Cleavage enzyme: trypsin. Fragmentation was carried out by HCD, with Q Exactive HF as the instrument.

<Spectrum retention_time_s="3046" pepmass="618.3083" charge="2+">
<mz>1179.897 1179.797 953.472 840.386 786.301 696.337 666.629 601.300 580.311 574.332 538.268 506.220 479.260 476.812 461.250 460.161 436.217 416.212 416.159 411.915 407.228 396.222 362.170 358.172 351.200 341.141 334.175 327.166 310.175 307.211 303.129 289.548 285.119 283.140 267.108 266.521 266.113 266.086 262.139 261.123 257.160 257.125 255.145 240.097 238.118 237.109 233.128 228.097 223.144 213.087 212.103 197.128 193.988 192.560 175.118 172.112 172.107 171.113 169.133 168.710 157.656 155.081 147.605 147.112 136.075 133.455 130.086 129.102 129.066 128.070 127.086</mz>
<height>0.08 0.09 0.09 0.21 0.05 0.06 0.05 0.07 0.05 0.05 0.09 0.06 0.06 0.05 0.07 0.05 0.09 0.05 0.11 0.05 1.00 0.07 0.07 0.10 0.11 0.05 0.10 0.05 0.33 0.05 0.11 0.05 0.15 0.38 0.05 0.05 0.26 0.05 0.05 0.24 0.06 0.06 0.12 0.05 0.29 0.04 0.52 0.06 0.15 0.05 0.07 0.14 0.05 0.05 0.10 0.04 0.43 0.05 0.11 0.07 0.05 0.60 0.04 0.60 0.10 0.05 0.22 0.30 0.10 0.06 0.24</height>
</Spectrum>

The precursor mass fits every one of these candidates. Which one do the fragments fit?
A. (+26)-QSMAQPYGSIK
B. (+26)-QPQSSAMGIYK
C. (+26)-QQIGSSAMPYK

Option C: (+26)-QQIGSSAMPYK.

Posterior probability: 0.90
Peak annotations: a1 127.09; y1-H2O 129.10; y1-NH3 130.09; Imm-Y 136.08; y1 147.11; b1 155.08; int(IG) 171.11; int(PY-CO) 233.13; a2 255.15; int(PY) 261.12; b2-NH3 266.11; b2 283.14; int(GSSA) 303.13; y2 310.18; b3 396.22; y3 407.23; b4-NH3 436.22; y4 538.27; y6 696.34; y8 840.39; y9 953.47